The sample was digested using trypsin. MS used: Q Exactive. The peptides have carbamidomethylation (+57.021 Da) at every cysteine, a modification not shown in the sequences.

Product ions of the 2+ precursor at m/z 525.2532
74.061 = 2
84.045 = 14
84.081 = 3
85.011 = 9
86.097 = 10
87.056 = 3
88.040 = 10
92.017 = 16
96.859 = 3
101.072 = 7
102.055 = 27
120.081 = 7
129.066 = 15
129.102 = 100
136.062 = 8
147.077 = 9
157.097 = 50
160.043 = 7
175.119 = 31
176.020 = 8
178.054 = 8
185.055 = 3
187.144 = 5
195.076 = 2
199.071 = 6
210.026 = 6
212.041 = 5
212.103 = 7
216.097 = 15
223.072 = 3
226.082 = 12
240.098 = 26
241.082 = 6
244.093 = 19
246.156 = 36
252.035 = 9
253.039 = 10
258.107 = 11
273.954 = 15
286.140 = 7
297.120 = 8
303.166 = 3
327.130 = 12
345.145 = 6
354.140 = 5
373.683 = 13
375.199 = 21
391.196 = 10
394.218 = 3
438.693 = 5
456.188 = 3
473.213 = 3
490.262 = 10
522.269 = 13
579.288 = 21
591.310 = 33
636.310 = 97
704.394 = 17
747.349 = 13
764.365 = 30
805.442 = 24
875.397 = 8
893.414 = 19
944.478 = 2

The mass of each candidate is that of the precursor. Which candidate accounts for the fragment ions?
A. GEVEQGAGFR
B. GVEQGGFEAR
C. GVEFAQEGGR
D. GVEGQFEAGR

GVEQGGFEAR (B). The matched b and y ions number 4 for A, 11 for B, 6 for C and 7 for D.

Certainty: 99%
Peaks accounted for: 84.045 [immonium E-H2O], 101.072 [immonium Q], 102.055 [immonium E], 120.081 [immonium F], 129.102 [a2], 157.097 [b2], 175.119 [y1], 240.098 [int. EQ-H2O], 246.156 [y2], 258.107 [int. EQ], 286.140 [b3], 373.683 [y7-H2O(2+)], 375.199 [y3], 438.693 [y8-NH3(2+)], 522.269 [y4], 579.288 [y5], 636.310 [y6], 747.349 [y7-NH3], 764.365 [y7], 875.397 [b9], 893.414 [y8]